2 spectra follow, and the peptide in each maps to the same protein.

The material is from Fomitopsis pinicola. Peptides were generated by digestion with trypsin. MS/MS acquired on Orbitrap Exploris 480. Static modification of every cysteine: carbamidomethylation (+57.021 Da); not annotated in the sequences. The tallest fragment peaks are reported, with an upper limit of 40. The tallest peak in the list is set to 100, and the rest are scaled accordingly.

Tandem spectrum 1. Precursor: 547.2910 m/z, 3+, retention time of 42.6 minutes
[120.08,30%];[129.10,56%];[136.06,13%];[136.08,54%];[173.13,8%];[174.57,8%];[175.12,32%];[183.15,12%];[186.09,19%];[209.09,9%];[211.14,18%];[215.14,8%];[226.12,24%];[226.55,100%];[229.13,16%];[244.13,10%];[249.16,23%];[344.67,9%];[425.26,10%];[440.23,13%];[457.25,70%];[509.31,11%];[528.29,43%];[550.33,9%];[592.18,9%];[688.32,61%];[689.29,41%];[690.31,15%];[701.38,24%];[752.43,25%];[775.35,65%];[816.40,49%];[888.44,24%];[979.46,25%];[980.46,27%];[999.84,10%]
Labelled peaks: y1 +R = 175.12; y4 +PNA = 457.25; y4^2+ = 229.13; y5 +A = 528.29; y6 +C = 688.32; y6^2+ = 344.67; y7 +S = 775.35; y8 +L = 888.44; b2 +DK = 244.13; b7 = 752.43; y4-NH3 = 440.23; b2-H2O = 226.12; b5-NH3 = 550.33; internal PL-CO = 183.15; internal GQ = 186.09; internal PL = 211.14
Likeliest peptide: DKPLIGQLSCAPNAR
Probability correct: 0.98

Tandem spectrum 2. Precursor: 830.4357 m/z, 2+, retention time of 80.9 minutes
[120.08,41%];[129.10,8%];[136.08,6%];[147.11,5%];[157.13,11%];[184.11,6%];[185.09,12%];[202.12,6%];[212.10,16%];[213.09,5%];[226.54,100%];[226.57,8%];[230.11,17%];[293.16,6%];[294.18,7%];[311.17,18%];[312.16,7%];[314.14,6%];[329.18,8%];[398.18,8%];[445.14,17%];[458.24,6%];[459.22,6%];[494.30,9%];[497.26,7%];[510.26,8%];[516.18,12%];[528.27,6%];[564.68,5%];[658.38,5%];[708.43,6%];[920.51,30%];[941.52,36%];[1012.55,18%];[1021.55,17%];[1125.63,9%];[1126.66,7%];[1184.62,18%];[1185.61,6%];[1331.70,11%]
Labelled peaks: y1 +K = 147.11; y2 +F = 294.18; y4 +TV = 494.30; y6 +TI = 708.43; y8 +PD = 920.51; y9 +T = 1021.55; y10 +Y = 1184.62; y11 +F = 1331.70; b2 +QT = 230.11; b3 +V = 329.18; y1-H2O = 129.10; b2-H2O = 212.10; b2-NH3 = 213.09; b3-H2O = 311.17; b3-NH3 = 312.16; b4-H2O = 458.24; b4-NH3 = 459.22; a2 = 202.12; internal TPD = 314.14; internal PDTIT = 528.27; Imm-F = 120.08; Imm-Y = 136.08
Likeliest peptide: QTVFYTPDTITVFK
Probability correct: 0.99

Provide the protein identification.
type I protein arginine methyltransferase (FOMPIDRAFT_1027698, S8EPR0, Fomitopsis schrenkii).

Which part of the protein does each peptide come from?
QTVFYTPDTITVFK (285-298), DKPLIGQLSCAPNAR (299-313).

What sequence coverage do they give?
29 of 339 residues covered (9%).